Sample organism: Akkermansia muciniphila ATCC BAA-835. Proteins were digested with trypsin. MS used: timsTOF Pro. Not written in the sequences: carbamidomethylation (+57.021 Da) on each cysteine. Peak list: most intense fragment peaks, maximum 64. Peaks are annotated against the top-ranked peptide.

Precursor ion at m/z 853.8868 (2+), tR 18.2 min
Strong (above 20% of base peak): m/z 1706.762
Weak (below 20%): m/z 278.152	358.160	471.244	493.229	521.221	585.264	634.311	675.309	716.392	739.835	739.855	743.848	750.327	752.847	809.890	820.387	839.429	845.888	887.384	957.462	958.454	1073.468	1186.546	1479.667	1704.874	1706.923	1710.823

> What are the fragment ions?
278.152 = y2 +MK, 750.327 = y6, 887.384 = y7 +H, 1073.468 = y8 +W, 1186.546 = y9 +I, 675.309 = y10²⁺ +Y, 739.835 = y11²⁺ +E, 358.160 = b3 +DLE, 521.221 = b4 +Y, 634.311 = b5 +I, 820.387 = b6 +W, 957.462 = b7 +H, 585.264 = y9-NH3²⁺, 493.229 = a4, 1706.762 = prec

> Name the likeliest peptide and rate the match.
DLEYIWHPCSQMK (99%)